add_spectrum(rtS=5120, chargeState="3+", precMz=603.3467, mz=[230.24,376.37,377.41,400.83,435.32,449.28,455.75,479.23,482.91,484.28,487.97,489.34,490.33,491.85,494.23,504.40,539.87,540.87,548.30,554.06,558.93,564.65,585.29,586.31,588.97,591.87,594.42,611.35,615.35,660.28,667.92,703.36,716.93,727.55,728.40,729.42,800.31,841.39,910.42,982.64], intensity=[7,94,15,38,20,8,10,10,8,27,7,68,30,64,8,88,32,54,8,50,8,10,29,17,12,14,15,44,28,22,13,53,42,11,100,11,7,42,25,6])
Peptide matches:
#1 (tmt)-NGTLILS(ph)PVDIK(tmt)	very high, 99%
Chemical formula: C73[13C]8H141N16[15N]2O25P; Theoretical neutral mass: 1807.0262 Da; Error: -4.4 ppm; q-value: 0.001; Source protein: 40S small subunit processome assembly factor 1 (FSAF1, Q8NDD1); Residues: 273-284; Taxon: Homo sapiens; Order not fixed by the main ion series: N1-L4, V9-D10
Ions assigned:
  376.37 y1
  377.41 y1 iso1
  400.83 y5 2+
  435.32 y6-H3PO4 2+
  455.75 b7-H3PO4 2+
  484.28 y6 2+ or b3-H2O
  489.34 y2
  490.33 y2 iso1
  491.85 y7-H3PO4 2+
  504.40 b8-H3PO4 2+
  540.87 y7 2+
  548.30 y8-H3PO4 2+
  554.06 b9-H3PO4 2+
  611.35 b10-H3PO4 2+
  615.35 b4
  660.28 b10 2+
  667.92 b11-H3PO4 2+
  703.36 y4
  716.93 b11 2+
  728.40 b5
  729.42 b5 iso1
  800.31 y5
  841.39 b6
  910.42 b7-H3PO4
  982.64 y7-H3PO4

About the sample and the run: Derived from Homo sapiens. The sample: strain: HEK293T; material: cells; extract: phosphopeptide enrichment (Fe-NTA); fraction: 6. Enzyme: trypsin. Mass spectrometer Orbitrap Fusion Lumos, fragmentation CID. The fragment scans are low resolution (about ±0.5 m/z).